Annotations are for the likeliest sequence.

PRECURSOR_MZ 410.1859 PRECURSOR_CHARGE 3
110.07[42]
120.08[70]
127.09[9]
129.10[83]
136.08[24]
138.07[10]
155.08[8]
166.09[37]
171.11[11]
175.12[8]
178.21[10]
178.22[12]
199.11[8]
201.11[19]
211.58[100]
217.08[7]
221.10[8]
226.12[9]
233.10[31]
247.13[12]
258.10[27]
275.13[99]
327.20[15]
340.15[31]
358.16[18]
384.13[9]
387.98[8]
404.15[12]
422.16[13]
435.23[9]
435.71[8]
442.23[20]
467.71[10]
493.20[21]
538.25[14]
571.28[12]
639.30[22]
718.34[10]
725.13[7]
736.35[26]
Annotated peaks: 166.09 [y_1], 538.25 [y_4], 639.30 [y_5], 736.35 [y_6], 275.13 [b_2], 138.07 [b_2(2+)], 422.16 [b_3], 211.58 [b_3(2+)], 493.20 [b_4], 467.71 [b_8(2+)], 718.34 [y_6-18], 358.16 [b_3-64], 404.15 [b_3-18], 247.13 [a_2], 171.11 [int(PT-28)], 199.11 [int(PT)], 327.20 [int(PTK)], 442.23 [int(PTKD)], 571.28 [int(PTKDE)], 110.07 [imm(H)], 120.08 [imm(F)]
Top hit: HHM[Oxidation]APTKDEF (0.99)
Modified residues: oxidation on M3 | Elemental formula: C53H77N15O17S | Monoisotopic mass: 1227.5343 Da | Mass error: +1.3 ppm | Matched intensity: 64% | Backbone bonds with an ion: 7 of 9 | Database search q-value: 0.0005 | From protein: Coagulation factor VIII (F8, P00451) | Precursor neutral mass: 1227.536 Da

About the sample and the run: Species of origin: Homo sapiens. The sample: extract: HLA-I bound peptides (immunoprecipitation). Take into account that no protease digestion was applied to these peptides. The mass spectrometer used was Orbitrap Fusion Lumos, with HCD as the fragmentation method.